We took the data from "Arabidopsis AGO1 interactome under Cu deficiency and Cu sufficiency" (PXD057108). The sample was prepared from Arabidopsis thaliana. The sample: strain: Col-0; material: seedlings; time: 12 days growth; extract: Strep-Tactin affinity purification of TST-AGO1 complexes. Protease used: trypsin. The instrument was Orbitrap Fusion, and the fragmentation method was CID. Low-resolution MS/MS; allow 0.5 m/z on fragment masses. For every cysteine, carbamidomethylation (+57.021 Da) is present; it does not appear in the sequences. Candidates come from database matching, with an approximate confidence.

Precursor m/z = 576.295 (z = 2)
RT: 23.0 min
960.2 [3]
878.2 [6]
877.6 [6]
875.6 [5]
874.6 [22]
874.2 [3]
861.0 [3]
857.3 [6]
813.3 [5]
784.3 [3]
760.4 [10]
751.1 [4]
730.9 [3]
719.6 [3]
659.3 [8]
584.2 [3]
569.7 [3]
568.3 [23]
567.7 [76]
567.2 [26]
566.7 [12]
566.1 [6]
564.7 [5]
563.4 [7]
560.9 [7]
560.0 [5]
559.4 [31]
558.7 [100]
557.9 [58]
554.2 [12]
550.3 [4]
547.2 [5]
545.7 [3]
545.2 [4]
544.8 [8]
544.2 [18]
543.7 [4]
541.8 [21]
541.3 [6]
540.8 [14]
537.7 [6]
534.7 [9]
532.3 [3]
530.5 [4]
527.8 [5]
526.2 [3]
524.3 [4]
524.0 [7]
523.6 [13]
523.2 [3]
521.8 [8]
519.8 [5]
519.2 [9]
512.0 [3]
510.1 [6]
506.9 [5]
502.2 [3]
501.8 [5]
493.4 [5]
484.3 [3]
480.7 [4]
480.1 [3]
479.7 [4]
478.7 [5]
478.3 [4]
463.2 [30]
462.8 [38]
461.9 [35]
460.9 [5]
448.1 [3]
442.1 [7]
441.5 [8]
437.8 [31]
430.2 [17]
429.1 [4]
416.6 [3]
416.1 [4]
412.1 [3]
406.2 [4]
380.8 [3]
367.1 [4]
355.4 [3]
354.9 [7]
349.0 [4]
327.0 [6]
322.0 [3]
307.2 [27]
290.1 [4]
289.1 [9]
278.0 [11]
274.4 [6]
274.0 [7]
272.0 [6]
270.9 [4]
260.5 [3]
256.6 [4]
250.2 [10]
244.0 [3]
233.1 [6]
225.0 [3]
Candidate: NYNTDKIQR
Probability correct: 95%
Lower-ranked matches: none in contention
Chemical formula: C48H78N16O17; Calculated mass: 1150.5731 Da; Share of listed intensity explained: 15%; Backbone bonds with an ion: 5 of 8; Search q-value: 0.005; Precursor neutral mass: 1150.575 Da; Order taken from the database: K6-R9
Ions assigned: 250.2: a2+; 278.0: b2+; 437.8: y7++; 519.2: y8++; 544.2: y4+; 567.2: precursor-H2O++; 659.3: y5+; 760.4: y6+; 874.6: y7+; 875.6: y7+ M+1